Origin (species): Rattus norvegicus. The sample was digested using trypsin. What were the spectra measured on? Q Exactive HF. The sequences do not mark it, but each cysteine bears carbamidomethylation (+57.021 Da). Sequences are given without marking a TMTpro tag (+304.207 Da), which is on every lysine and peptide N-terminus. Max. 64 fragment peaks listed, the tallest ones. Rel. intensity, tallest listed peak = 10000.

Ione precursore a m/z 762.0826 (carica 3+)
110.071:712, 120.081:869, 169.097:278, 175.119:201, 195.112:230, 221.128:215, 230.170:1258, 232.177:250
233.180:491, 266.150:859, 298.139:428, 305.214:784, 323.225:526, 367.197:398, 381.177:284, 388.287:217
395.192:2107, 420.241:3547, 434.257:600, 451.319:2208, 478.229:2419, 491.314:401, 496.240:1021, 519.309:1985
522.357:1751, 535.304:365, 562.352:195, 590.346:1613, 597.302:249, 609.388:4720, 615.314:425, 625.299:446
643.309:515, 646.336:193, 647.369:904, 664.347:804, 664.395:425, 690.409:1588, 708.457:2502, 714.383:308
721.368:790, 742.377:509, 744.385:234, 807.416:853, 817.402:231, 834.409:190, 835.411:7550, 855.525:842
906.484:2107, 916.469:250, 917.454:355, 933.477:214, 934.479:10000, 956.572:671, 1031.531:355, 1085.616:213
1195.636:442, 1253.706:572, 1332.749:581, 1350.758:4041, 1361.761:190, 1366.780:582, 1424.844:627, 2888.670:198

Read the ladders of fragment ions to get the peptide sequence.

Precursor: m/z 762.0826; charge: 3+; neutral mass: 2283.226 Da.

y series read C-terminus first; origin at water plus a proton (19.018):
y1 451.319: +432.301 = K(+304.21)
y2 522.357: +71.038 = A
y3 609.388: +87.031 = S
y4 708.457: +99.069 = V
y5 855.525: +147.068 = F
y6 956.572: +101.047 = T
y7 1085.616: +129.044 = E
y9 1253.706: +168.090 = possibly A + P (order not shown)
y10 1350.758: +97.052 = P
Gap between the last y ion and the whole peptide (MH+): 933.48 = an unread stretch

b-ion series, N-terminus onward, starting at 1.007 (a proton):
b1 434.257: +433.250 = E with the terminal +304.21
b2 535.304: +101.047 = T
b3 664.347: +129.043 = E
b4 721.368: +57.021 = G
b5 835.411: +114.043 = N
b6 934.479: +99.068 = V
b7 1031.531: +97.052 = P

What the steps support is ETEGNVP{168.090}ETFVSAK; they leave the rest open.

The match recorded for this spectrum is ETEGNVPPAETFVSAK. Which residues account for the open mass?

PA accounts for the 168.090 gap (calc. 168.090).
Whole peptide: calculated 2283.224 Da, measured 2283.226.

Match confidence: high
Annotation:
immonium F	120.081
int PA	169.097
int PP	195.112
int PPA	266.150
int PAE	298.139
tag ion	305.214
int PPAE	395.192
b(1)	434.257
y(1)	451.319
int PPAET	496.240
y(2)	522.357
b(2)	535.304
y(3)	609.388
int PPAETF	643.309
b(3)-H2O	646.336
b(3)	664.347
y(4)	708.457
b(4)	721.368
a(5)	807.416
b(5)-H2O	817.402
b(5)	835.411
y(5)	855.525
a(6)	906.484
b(6)-H2O	916.469
b(6)-NH3	917.454
b(6)	934.479
y(6)	956.572
b(7)	1031.531
y(7)	1085.616
y(9)	1253.706
y(10)-H2O	1332.749
y(10)	1350.758